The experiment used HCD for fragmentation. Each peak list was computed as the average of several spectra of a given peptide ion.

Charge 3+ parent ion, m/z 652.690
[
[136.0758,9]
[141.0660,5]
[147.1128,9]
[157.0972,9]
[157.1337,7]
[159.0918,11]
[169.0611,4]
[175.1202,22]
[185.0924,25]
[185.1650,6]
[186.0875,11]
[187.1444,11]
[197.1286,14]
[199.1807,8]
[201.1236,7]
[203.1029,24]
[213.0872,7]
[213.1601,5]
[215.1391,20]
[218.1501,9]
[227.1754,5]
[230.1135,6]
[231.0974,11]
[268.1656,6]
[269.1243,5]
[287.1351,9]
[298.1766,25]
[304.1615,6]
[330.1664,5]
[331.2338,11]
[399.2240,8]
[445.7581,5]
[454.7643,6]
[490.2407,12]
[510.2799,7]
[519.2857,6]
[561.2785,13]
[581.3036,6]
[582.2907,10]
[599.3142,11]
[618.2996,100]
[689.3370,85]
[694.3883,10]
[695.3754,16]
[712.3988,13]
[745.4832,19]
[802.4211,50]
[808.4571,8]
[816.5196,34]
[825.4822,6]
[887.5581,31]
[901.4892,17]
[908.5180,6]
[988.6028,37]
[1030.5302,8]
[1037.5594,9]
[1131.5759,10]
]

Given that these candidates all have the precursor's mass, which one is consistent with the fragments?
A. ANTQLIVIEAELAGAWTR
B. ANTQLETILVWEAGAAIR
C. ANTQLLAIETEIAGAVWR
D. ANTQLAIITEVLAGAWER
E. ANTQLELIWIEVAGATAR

D: ANTQLAIITEVLAGAWER. A count of matched b and y ions gives 3 for A, 3 for B, 7 for C, 15 for D and 3 for E.

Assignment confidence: very strong
Identified fragments: imm. W = 159.0918, b2-NH3 = 169.0611, y1 = 175.1202, int(VL-CO) = 185.1650, b2 = 186.0875, int(IT-CO) = 187.1444, int(IT-H2O) = 197.1286, int(II-CO) = 199.1807, int(TE-CO) = 203.1029, int(TE-H2O) = 213.0872, int(VL) = 213.1601, int(IT) = 215.1391, int(II) = 227.1754, int(TQ) = 230.1135, int(TE) = 231.0974, b3-H2O = 269.1243, b3 = 287.1351, y2 = 304.1615, int(TEV) = 330.1664, y3 = 490.2407, y4 = 561.2785, b6-H2O = 581.3036, b6-NH3 = 582.2907, b6 = 599.3142, y5 = 618.2996, y6 = 689.3370, b7-H2O = 694.3883, b7-NH3 = 695.3754, b7 = 712.3988, y7 = 802.4211, b8-NH3 = 808.4571, b8 = 825.4822, y8 = 901.4892, b9-H2O = 908.5180, y9 = 1030.5302, b10-H2O = 1037.5594, y10 = 1131.5759